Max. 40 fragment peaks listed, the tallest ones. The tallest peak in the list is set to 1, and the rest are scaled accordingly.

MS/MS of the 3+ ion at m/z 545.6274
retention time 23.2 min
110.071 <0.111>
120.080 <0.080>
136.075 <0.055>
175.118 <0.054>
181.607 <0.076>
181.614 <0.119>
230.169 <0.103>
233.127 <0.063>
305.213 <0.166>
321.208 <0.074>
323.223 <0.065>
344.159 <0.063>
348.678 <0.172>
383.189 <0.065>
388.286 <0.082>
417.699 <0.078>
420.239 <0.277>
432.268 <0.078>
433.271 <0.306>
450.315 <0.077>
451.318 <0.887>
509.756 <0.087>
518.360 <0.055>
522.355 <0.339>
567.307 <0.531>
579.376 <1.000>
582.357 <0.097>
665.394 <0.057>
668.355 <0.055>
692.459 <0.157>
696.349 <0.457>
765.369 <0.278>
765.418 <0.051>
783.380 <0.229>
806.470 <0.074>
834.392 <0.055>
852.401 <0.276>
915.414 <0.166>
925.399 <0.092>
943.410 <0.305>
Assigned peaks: 451.318 (y_1 +K[TMTpro]) | 522.355 (y_2 +A) | 579.376 (y_3 +G) | 692.459 (y_4 +L) | 420.239 (b_1 +[TMTpro]-D) | 567.307 (b_2 +F) | 696.349 (b_3 +E) | 783.380 (b_4 +S) | 943.410 (b_5 +C[Carbamidomethyl]) | 765.369 (b_4-H2O) | 925.399 (b_5-H2O) | 668.355 (a_3) | 915.414 (a_5) | 120.080 (immonium F) | 305.213 (tag ion)
Proposed peptides:
- [TMTpro]-DFESC[Carbamidomethyl]LGAK[TMTpro] 99%
PTMs: a TMTpro tag on the N-terminus, carbamidomethylation on C5 and a TMTpro tag on K9 | Chemical formula: C59[13C]14H117N13[15N]4O22S | Calculated monoisotopic mass: 1633.8631 Da | Mass error: -1.7 ppm | Bond coverage: 8 of 8 | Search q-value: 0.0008 | Protein's organism: Homo sapiens | Measured neutral mass: 1633.860 Da | Order taken from the database: none

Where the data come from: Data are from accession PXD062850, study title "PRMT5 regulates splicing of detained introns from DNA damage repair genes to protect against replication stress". The sample originates from Homo sapiens. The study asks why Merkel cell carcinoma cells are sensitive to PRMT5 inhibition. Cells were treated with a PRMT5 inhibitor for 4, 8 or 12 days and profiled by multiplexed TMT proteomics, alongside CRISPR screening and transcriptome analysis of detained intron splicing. Sample conditions: material: Merkel cell carcinoma cells. Digestion: trypsin. Measured on Orbitrap Eclipse (HCD).